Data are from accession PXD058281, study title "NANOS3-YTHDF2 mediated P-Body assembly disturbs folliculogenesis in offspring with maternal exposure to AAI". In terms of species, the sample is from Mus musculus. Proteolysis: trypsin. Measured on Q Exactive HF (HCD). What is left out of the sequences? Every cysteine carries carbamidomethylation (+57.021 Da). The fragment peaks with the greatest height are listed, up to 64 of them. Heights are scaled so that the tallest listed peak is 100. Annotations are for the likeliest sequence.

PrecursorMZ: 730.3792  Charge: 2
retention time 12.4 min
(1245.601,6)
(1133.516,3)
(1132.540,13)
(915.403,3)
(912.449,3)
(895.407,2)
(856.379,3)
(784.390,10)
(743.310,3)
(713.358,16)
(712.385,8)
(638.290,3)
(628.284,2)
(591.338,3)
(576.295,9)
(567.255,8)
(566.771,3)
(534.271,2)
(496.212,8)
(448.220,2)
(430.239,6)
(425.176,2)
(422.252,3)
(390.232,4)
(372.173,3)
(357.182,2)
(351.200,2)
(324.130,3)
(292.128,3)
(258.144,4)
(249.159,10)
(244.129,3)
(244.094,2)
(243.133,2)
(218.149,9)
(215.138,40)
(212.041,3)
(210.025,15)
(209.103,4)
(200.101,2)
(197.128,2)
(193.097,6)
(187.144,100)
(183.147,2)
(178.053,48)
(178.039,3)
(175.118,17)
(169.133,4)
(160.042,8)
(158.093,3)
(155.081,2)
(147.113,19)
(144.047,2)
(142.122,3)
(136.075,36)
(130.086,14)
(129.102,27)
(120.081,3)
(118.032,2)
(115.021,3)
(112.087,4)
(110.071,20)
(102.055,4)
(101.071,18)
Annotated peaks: {"y(1) +K": 147.113, "y(2) +A": 218.149, "y(4) +TA": 390.232, "y(6) +AD": 576.295, "y(7) +H": 713.358, "y(7)^2": 357.182, "y(8) +A": 784.390, "y(9) +Q": 912.449, "y(11) +GY": 1132.540, "y(11)^2": 566.771, "y(12) +I": 1245.601, "b(2) +TI": 215.138, "y(1)-H2O": 129.102, "y(1)-NH3": 130.086, "y(9)-NH3^2": 448.220, "b(2)-H2O": 197.128, "a(2)": 187.144, "internal-QA": 200.101, "internal-AH": 209.103, "internal-TAA": 244.129, "internal-YQ": 292.128, "internal-HAD": 324.130, "internal-HADT": 425.176, "imm. Q": 101.071, "imm. H": 110.071, "imm. Y": 136.075}
Rank 1: TIIGYQAHADTAAK
Probability correct: 99%
Other contenders: none
Modified residues: none
Formula: C64H102N18O21
Intensity explained: 64%
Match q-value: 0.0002
Protein: Eukaryotic translation initiation factor 4E type 1B (Eif4e1b, Q3UTA9)
Residues: 221-234